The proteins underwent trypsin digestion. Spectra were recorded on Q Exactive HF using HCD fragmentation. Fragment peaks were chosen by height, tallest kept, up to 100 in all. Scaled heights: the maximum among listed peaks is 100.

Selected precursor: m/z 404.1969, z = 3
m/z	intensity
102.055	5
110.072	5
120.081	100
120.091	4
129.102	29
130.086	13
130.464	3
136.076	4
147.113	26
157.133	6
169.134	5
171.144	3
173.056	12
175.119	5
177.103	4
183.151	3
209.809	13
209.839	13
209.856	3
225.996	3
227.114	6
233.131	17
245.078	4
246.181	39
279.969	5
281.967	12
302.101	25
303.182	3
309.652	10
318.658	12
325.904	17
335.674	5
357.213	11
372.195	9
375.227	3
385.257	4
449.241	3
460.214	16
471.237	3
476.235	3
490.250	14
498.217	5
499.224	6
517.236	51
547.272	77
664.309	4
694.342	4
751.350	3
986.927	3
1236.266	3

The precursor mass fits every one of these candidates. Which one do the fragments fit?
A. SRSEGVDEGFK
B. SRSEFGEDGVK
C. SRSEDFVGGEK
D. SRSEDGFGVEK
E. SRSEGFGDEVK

E fits best.

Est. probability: 0.90
Peaks accounted for:
- 147.113: y1
- 246.181: y2
- 375.227: y3
- 490.250: y4
- 547.272: y5
- 694.342: y6
- 751.350: y7
- 460.214: b4
- 517.236: b5
- 664.309: b6
- 129.102: y1-18
- 130.086: y1-17
- 357.213: y3-18
- 227.114: b2-17
- 499.224: b5-18
- 303.182: a3
- 173.056: int. GD
- 245.078: int. DE
- 302.101: int. GDE
- 102.055: imm E
- 120.081: imm F